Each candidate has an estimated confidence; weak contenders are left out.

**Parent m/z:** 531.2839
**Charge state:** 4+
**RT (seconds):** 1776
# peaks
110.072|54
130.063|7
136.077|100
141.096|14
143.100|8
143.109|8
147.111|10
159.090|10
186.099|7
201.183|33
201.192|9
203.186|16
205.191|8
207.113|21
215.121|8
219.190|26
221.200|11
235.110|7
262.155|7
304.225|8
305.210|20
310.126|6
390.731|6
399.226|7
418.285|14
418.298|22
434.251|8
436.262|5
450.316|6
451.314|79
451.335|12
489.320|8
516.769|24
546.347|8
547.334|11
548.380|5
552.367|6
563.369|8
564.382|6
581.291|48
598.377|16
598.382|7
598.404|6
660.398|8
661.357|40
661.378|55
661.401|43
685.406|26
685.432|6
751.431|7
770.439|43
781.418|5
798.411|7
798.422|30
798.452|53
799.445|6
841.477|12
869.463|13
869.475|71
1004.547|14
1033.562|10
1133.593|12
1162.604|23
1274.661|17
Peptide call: (itraq8)-LAGDHAYEIYSFK(itraq8) [confident]
Precursor mass error: -13.7 ppm; Backbone bonds with an ion: 11 of 12; Precursor neutral mass: 2121.106 Da; Order taken from the database: A2-G3
Assigned peaks: {"110.07": "H immonium", "136.08": "Y immonium", "305.21": "intact tag", "418.30": "b1", "451.31": "y1", "516.77": "b7++", "546.35": "b3", "581.29": "b8++", "598.38": "y2", "661.38": "b4", "685.41": "y3", "770.44": "a5", "798.45": "b5", "841.48": "a6", "869.48": "b6", "1274.66": "b9"}

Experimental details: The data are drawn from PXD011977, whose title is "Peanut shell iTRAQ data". The sample originates from Arachis hypogaea. Recorded for this sample: run type: fraction series; material: shell; extract: high-pH reversed-phase peptide fraction; itraq channels: mixed treatment conditions. For digestion, trypsin was used. Spectra from TripleTOF 5600.